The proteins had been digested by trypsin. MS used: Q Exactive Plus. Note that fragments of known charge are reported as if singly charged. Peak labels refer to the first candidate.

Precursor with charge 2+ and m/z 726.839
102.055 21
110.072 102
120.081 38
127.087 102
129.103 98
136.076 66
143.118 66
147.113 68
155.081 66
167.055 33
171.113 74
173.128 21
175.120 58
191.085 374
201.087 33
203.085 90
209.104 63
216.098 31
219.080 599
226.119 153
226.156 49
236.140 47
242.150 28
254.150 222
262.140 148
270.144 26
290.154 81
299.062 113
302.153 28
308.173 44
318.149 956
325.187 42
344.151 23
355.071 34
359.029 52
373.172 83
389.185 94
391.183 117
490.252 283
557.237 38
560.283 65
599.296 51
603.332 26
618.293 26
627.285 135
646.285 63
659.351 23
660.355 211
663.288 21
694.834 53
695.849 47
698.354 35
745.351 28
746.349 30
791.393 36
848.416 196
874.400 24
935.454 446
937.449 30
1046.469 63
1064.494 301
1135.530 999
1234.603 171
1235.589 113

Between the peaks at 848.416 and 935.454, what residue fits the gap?
Subtraction gives 87.038, which matches the residue mass of serine (S) (87.032).

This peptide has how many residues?
14 residues.

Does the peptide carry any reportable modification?
Yes, oxidation on M1.

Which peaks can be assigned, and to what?
ion	m/z
y1	147.113
y2	262.140
y3	391.183
y4	490.252
y5	603.332
y6	660.355
y7	791.393
y8	848.416
y9	935.454
y10	1064.494
y11	1135.530
y12	1234.603
b2	219.080
b3	318.149
b4	389.185
y1-H2O	129.103
y3-H2O	373.172
b2-CH4SO	155.081
b3-CH4SO	254.150
b4-CH4SO	325.187
a2	191.085
a3	290.154
internal AV-CO	143.118
internal AV	171.113
internal AE	201.087
internal AVA	242.150
internal MGI	302.153
immonium E	102.055

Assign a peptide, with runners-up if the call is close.
M[Oxidation]AVAESGMGIVEDK (very high)

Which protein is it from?
Aldehyde-alcohol dehydrogenase (TUM16652_51110, A0ABD0C225), residues 52 to 65 (shared; other genes: 9).

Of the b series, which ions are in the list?
b2, b3 and b4.

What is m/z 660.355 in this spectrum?
That peak, m/z 660.355, is y6: the last 6 residues (GIVEDK), charge 1+.